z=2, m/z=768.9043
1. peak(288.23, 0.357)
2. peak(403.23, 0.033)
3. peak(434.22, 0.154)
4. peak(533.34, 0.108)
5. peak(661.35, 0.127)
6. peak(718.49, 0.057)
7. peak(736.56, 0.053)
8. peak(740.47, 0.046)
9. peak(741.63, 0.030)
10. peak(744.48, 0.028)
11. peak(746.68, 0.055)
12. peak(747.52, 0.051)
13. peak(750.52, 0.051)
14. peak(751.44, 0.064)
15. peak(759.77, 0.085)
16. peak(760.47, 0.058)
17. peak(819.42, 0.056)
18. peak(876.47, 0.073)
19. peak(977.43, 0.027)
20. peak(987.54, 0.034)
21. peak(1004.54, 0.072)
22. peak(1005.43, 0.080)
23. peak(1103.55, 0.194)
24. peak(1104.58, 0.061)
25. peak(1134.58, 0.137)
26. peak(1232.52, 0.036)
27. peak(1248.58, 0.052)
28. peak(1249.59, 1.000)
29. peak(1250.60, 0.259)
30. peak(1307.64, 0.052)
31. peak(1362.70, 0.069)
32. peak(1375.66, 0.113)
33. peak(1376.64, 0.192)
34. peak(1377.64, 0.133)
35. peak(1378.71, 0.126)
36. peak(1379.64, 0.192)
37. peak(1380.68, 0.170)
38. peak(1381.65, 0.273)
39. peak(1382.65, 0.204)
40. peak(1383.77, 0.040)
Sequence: [+304.2071]-EVQTGWEDLR (99%)
Mods: a TMTpro tag on the N-terminus | Molecular formula: C61[13C]7H106N16[15N]2O22 | Error: +2.3 ppm | Intensity explained: 60% | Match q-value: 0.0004 | Organism: Homo sapiens | Precursor neutral mass: 1535.794 Da
Peak labels: 288.23 is y(2), 403.23 is y(3), 434.22 is b(1), 533.34 is b(2), 661.35 is b(3), 718.49 is y(5), 744.48 is b(4)-H2O, 759.77 is prec-H2O 2+, 819.42 is b(5), 876.47 is y(7), 1004.54 is y(8), 1005.43 is b(6), 1103.55 is y(9), 1104.58 is y(9) iso1, 1134.58 is b(7), 1232.52 is b(8)-NH3, 1249.59 is b(8), 1250.60 is b(8) iso1, 1362.70 is b(9)

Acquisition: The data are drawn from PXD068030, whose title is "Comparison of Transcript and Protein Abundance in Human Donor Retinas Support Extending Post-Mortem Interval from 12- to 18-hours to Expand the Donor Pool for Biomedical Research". Derived from Homo sapiens. Proteins were subjected to digestion with trypsin. Acquired on Orbitrap Eclipse with CID. Low-resolution MS/MS; allow 0.5 m/z on fragment masses.